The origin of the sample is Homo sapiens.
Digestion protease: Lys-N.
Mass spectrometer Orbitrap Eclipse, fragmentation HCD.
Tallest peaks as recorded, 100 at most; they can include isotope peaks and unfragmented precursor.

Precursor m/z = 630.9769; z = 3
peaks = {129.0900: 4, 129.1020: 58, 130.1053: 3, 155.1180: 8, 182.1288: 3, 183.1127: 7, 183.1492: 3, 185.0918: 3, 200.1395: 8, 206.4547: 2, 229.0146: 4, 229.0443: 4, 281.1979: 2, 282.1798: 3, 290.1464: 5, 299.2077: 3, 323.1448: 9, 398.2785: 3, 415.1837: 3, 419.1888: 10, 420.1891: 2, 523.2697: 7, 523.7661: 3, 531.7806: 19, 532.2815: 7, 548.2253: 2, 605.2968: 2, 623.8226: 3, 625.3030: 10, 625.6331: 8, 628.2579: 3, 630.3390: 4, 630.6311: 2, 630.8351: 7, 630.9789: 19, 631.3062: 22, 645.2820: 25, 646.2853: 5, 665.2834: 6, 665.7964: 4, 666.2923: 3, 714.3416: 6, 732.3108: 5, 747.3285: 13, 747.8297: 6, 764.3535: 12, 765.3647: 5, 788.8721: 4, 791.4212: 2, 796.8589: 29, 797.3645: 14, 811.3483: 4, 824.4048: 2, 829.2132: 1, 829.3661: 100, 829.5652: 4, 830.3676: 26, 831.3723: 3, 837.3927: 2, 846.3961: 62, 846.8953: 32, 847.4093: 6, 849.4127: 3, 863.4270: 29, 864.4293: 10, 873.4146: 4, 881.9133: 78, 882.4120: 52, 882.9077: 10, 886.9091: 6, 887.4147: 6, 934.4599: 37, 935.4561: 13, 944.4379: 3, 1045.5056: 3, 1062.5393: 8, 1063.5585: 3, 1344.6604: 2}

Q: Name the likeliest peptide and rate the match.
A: KAVVYRETDPSPEERD
P(correct): 99%

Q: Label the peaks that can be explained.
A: b2-H2O = 182.1288, b2-NH3 = 183.1127, int. PS = 185.0918, b2 = 200.1395, b3-H2O = 281.1979, b3-NH3 = 282.1798, y2 = 290.1464, b3 = 299.2077, y5++ = 323.1448, b4 = 398.2785, y7++ = 415.1837, y3 = 419.1888, y3 iso1 = 420.1891, b9-NH3++ = 523.2697, b9++ = 531.7806, b9++ iso1 = 532.2815, y4 = 548.2253, b11++ = 623.8226, p-NH3+++ = 625.3030, p-NH3+++ iso1 = 625.6331, y5-NH3 = 628.2579, p+++ = 630.9789, y5 = 645.2820, y5 iso1 = 646.2853, y11++ = 665.7964, y11++ iso1 = 666.2923, y6 = 732.3108, y12++ = 747.3285, y12++ iso1 = 747.8297, y13++ = 796.8589, y13++ iso1 = 797.3645, y7-H2O = 811.3483, y7 = 829.3661, y7 iso1 = 830.3676, y7 iso2 = 831.3723, y14-H2O++ = 837.3927, y14++ = 846.3961, y14++ iso1 = 846.8953, y15++ = 881.9133, y15++ iso1 = 882.4120, y15++ iso2 = 882.9077, b9 = 1062.5393

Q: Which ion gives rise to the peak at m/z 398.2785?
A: It is b4 at m/z 398.2785: the first 4 residues (KAVV), charge 1+.